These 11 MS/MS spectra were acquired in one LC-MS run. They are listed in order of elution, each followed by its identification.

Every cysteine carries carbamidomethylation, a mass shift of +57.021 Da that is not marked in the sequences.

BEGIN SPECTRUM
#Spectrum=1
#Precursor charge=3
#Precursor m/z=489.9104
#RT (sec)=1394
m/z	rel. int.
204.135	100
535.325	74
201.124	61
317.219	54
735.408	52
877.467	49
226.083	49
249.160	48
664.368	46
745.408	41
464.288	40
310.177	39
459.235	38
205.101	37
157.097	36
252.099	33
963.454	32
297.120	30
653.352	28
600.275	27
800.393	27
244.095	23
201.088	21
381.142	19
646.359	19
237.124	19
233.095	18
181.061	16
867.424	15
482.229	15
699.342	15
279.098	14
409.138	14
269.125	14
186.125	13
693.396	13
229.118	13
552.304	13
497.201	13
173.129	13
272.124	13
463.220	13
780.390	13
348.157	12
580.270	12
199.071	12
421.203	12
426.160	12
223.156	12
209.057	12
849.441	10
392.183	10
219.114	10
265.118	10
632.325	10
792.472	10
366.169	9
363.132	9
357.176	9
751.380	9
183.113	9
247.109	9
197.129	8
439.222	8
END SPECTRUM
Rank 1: LYDIYTVHSNDK
Match confidence: 0.90
Formula: C66H98N16O22 | Calculated monoisotopic mass: 1466.7042 Da
Annotated peaks:
- a2, 249.16
- b3, 392.18
- y4, 463.22
- y8(2+), 482.23
- y5, 600.28
- y6, 699.34
- y7, 800.39
- y8, 963.45
Probably co-isolated: ENAEAFLGK [z=2] - y2 204.14, b2 244.10, y3 317.22, y4 464.29, y5 535.33, y6 664.37, y7 735.41

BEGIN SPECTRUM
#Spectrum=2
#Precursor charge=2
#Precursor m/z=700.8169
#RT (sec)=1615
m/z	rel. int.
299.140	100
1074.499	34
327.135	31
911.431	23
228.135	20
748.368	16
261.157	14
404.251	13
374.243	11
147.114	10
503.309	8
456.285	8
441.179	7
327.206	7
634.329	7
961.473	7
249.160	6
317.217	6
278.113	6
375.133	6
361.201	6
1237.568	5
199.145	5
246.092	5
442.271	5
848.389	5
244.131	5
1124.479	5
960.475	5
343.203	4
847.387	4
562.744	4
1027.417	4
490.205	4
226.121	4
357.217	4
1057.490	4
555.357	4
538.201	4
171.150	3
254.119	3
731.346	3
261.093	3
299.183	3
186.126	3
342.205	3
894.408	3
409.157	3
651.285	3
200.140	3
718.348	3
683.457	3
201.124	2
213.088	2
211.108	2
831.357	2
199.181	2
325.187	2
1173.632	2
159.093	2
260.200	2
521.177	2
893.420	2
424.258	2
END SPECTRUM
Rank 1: YYYYNMELNK
Match confidence: 0.99
Formula: C66H89N13O19S | Calculated monoisotopic mass: 1399.6118 Da
Annotated peaks:
- y1, 147.11
- int. LN-CO, 200.14
- int. LN, 228.14
- y2-NH3, 244.13
- int. NM, 246.09
- int. ME, 261.09
- y2, 261.16
- int. YN, 278.11
- a2, 299.14
- b2, 327.14
- y3-NH3, 357.22
- y3, 374.24
- int. NME, 375.13
- int. YNM, 409.16
- int. YYN, 441.18
- b3, 490.21
- int. YNME, 538.20
- y5, 634.33
- y6-NH3, 731.35
- y6, 748.37
- y7-H2O, 893.42
- y7-NH3, 894.41
- y7, 911.43
- y8-NH3, 1057.49
- y8, 1074.50
- y9, 1237.57

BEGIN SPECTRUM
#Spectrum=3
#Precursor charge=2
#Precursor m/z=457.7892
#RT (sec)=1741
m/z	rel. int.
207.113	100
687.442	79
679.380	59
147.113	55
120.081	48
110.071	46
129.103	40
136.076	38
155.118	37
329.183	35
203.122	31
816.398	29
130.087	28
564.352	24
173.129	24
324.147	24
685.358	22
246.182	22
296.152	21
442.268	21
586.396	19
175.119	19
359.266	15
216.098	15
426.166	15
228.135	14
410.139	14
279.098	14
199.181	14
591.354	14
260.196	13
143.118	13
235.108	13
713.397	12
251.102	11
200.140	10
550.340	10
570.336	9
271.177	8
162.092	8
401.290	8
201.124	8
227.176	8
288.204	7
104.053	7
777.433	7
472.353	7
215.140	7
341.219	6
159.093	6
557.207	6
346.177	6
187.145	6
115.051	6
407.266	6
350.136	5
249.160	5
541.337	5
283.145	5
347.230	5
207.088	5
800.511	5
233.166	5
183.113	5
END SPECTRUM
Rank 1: GGITNILVK
Match confidence: 0.99
Formula: C41H75N11O12 | Calculated monoisotopic mass: 913.5597 Da
Annotated peaks:
- b2, 115.05
- y1-H2O, 129.10
- y1-NH3, 130.09
- y1, 147.11
- a3, 200.14
- b3, 228.14
- y2, 246.18
- b4, 329.18
- int. NIL, 341.22
- y3, 359.27
- int. ITNI, 442.27
- y4, 472.35
- y5, 586.40
- y6, 687.44

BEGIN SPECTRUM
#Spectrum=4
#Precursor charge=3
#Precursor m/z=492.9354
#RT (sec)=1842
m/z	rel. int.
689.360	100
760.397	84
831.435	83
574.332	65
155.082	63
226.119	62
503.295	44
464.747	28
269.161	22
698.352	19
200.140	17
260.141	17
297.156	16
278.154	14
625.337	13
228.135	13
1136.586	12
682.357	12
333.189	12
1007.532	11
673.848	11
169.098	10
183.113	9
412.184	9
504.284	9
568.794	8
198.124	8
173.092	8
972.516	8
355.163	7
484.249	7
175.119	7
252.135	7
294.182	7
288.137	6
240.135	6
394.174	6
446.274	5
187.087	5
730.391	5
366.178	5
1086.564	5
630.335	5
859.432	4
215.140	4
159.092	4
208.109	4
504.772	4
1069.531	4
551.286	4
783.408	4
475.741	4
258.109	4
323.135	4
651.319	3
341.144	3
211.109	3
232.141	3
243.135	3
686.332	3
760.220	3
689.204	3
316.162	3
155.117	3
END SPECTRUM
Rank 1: INLETVRPFEMK
Match confidence: 0.90
Formula: C66H109N17O19S | Calculated monoisotopic mass: 1475.7806 Da
Annotated peaks:
- a2, 200.14
- b2-NH3, 211.11
- b2, 228.14
- y2, 278.15
- y9(2+), 568.79
- y10(2+), 625.34
- y5, 651.32
- y11-NH3(2+), 673.85
- y11(2+), 682.36
- y8, 1007.53
- y9, 1136.59

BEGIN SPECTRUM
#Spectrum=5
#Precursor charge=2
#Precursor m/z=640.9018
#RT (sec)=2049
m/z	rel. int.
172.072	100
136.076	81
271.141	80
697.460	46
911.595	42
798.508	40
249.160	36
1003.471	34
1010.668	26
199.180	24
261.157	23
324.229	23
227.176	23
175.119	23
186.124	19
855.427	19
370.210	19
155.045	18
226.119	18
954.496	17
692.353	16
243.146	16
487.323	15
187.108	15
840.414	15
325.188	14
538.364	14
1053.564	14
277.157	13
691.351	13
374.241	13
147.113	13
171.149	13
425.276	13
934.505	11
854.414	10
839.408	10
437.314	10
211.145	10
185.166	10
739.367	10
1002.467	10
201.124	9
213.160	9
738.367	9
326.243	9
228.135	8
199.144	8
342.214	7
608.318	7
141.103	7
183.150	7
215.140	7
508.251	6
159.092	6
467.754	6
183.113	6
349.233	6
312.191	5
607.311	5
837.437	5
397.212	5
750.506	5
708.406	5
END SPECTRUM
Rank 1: GNVVITPILINK
Match confidence: 0.99
Formula: C59H105N15O16 | Calculated monoisotopic mass: 1279.7864 Da
Annotated peaks:
- y1, 147.11
- b2-NH3, 155.05
- int. VV-CO, 171.15
- b2, 172.07
- int. PI-CO, 183.15
- int. VI-CO, 185.17
- int. VV, 199.14
- int. IL-CO, 199.18
- int. PI, 211.15
- int. VI, 213.16
- int. IT, 215.14
- int. IL, 227.18
- int. IN, 228.14
- a3, 243.15
- y2, 261.16
- b3, 271.14
- int. ITP, 312.19
- int. PIL, 324.23
- a4, 342.21
- y6(2+), 349.23
- b4, 370.21
- y3, 374.24
- int. ITPI, 425.28
- int. PILI, 437.31
- y4, 487.32
- y6, 697.46
- y7, 798.51
- y8, 911.60
- y9, 1010.67

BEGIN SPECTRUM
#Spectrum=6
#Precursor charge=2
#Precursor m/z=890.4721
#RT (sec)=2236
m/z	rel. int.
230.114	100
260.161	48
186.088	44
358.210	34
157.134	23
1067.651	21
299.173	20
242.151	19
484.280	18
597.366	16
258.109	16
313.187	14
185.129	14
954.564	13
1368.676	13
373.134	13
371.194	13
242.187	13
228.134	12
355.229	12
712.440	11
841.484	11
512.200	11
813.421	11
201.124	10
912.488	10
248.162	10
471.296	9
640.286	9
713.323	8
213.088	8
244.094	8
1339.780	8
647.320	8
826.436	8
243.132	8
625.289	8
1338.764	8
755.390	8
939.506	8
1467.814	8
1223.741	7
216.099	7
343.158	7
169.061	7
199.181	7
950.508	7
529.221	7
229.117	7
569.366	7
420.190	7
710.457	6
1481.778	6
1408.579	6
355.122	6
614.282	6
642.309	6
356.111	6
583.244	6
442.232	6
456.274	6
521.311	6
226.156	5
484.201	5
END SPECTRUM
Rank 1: ANIINDNIVYENFIK
Match confidence: 0.90
Formula: C81H126N20O25 | Calculated monoisotopic mass: 1778.9203 Da
Annotated peaks:
- b2-NH3, 169.06
- b2, 186.09
- y2-H2O, 242.19
- b3, 299.17
- y4, 521.31
- y6, 813.42
- y7, 912.49
- b9-NH3, 950.51
- y11, 1368.68
- y12, 1481.78

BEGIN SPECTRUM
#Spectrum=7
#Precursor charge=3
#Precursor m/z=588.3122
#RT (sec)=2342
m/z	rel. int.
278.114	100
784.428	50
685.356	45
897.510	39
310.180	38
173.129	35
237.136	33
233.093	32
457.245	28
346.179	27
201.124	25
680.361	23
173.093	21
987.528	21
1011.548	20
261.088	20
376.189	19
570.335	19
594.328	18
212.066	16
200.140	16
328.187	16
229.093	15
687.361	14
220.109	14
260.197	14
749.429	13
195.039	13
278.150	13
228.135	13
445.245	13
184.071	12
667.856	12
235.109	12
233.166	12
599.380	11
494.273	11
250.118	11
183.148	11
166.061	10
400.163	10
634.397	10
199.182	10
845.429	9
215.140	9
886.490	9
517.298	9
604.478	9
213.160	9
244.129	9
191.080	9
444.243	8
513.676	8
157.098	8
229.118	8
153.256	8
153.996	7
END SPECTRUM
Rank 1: NNSLFSITHDFINLK
Match confidence: 0.90
Formula: C80H123N21O24 | Calculated monoisotopic mass: 1761.9050 Da
Annotated peaks:
- b2-NH3, 212.07
- b2, 229.09
- y2, 260.20
- y8(2+), 494.27
- y10(2+), 594.33
- y5, 634.40
- y11(2+), 667.86
- y6, 749.43
- y7, 886.49
- y8, 987.53
Probably co-isolated: YNIVDLFYK [z=2] - b2 278.11, y2 310.18, y3 457.25, y4 570.34, y5 685.36, y6 784.43, y7 897.51

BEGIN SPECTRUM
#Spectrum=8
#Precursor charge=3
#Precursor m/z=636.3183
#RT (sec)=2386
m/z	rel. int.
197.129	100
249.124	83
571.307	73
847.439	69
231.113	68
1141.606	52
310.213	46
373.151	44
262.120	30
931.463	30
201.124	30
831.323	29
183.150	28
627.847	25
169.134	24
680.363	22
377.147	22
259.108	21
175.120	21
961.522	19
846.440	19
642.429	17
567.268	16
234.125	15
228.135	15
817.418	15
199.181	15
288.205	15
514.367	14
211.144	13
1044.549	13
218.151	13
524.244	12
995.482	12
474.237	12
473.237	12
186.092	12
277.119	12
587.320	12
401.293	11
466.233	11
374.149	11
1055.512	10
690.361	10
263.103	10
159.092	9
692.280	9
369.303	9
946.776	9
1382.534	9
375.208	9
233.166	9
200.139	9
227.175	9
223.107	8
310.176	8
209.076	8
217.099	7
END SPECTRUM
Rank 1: EFNFDLPINHLDSFAK
Match confidence: 0.99
Formula: C89H127N21O26 | Calculated monoisotopic mass: 1905.9261 Da
Annotated peaks:
- y2-H2O, 200.14
- y2-NH3, 201.12
- y2, 218.15
- a2, 249.12
- b2-H2O, 259.11
- b2, 277.12
- b3-H2O, 373.15
- int. NFD, 377.15
- y8(2+), 466.23
- int. FDLP, 473.24
- y10(2+), 571.31
- y11(2+), 627.85
- y6, 680.36
- int. PINHLD, 690.36
- y7, 817.42
- y8, 931.46
- y9, 1044.55
- y10, 1141.61

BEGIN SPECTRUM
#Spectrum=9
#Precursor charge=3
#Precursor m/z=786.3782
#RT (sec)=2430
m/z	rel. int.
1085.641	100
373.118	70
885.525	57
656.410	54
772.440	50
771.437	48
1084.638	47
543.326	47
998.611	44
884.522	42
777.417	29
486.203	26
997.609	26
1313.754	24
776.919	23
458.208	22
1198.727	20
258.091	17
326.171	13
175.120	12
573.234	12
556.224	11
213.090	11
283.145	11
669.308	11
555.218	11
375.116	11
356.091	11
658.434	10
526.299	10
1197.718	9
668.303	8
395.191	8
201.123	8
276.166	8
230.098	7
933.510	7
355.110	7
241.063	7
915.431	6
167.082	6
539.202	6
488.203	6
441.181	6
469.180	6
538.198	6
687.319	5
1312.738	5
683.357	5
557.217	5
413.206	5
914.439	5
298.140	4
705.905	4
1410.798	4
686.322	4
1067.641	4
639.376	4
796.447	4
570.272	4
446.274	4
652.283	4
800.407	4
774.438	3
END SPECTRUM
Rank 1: YFDNLEEGLEDVHIIYMTR
Match confidence: 0.90
Formula: C106H157N25O34S | Calculated monoisotopic mass: 2356.1045 Da
Annotated peaks:
- y1, 175.12
- y2, 276.17
- a2, 283.15
- y4, 570.27
- y5, 683.36
- y6, 796.45
- y7, 933.51
Probably co-isolated: CPDLSLIDLPGITR [z=2] - b2 258.09, b3 373.12, y4 446.27, b4 486.20, y5 543.33, b5 573.23, y6 656.41, b6 686.32, y7 771.44, y8 884.52, b8 914.44, y9 997.61, y10 1084.64, y11 1197.72

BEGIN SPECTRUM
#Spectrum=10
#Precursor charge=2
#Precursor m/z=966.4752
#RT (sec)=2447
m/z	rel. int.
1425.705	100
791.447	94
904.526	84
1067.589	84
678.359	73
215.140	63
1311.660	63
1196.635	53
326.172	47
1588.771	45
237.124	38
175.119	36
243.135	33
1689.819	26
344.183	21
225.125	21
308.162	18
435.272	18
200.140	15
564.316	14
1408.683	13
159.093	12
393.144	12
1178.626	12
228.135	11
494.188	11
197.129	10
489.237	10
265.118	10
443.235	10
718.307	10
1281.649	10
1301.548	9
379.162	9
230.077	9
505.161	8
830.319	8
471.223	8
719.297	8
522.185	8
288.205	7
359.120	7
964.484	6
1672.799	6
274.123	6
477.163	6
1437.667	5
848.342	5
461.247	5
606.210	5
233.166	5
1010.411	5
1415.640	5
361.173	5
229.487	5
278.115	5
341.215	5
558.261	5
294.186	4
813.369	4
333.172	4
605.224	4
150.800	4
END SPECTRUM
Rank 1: ELTYNDEYIINEFIR
Match confidence: 0.99
Formula: C88H130N20O29 | Calculated monoisotopic mass: 1930.9313 Da
Annotated peaks:
- y1, 175.12
- int. IN-CO, 200.14
- a2, 215.14
- b2-H2O, 225.13
- int. IN, 228.14
- int. ND, 230.08
- int. TY-CO, 237.12
- b2, 243.14
- int. TY, 265.12
- int. YN, 278.12
- y2, 288.21
- b3-H2O, 326.17
- b3, 344.18
- int. NDE, 359.12
- int. TYN, 379.16
- int. YND, 393.14
- y3, 435.27
- b4-H2O, 489.24
- int. TYND, 494.19
- int. YNDE, 522.19
- y4, 564.32
- y5, 678.36
- b6-H2O, 718.31
- b6-NH3, 719.30
- y6, 791.45
- b7-NH3, 848.34
- y7, 904.53
- b8-H2O, 1010.41
- y8, 1067.59
- y9-H2O, 1178.63
- y9, 1196.64
- y10, 1311.66
- y11-NH3, 1408.68
- y11, 1425.71
- y12, 1588.77
- y13-NH3, 1672.80
- y13, 1689.82

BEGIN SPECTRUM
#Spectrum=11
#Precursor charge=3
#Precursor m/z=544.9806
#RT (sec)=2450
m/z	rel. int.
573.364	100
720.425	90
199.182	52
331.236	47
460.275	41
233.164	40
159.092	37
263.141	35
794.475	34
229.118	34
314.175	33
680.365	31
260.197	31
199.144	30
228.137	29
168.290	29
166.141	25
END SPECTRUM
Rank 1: LKDTDLNLFLEALK
Match confidence: 0.90
Formula: C75H125N17O23 | Calculated monoisotopic mass: 1631.9134 Da
Annotated peaks:
- int. DL, 229.12
- y2, 260.20
- y3, 331.24
- y4, 460.28
- y5, 573.36
- y6, 720.43

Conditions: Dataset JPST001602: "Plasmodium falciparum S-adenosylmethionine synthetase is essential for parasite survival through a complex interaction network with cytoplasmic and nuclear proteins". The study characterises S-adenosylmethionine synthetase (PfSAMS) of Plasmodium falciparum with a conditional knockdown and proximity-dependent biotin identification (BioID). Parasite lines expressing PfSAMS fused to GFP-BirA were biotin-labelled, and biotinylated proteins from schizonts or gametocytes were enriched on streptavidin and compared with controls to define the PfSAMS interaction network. Recorded for this sample: organism: Plasmodium falciparum; strain: NF54; extract: streptavidin pull-down of biotinylated proteins; method: nanoLC-MS/MS Orbitrap Exploris 480 DDA positive mode. Proteolytic enzyme: trypsin. Fragmentation was carried out by HCD.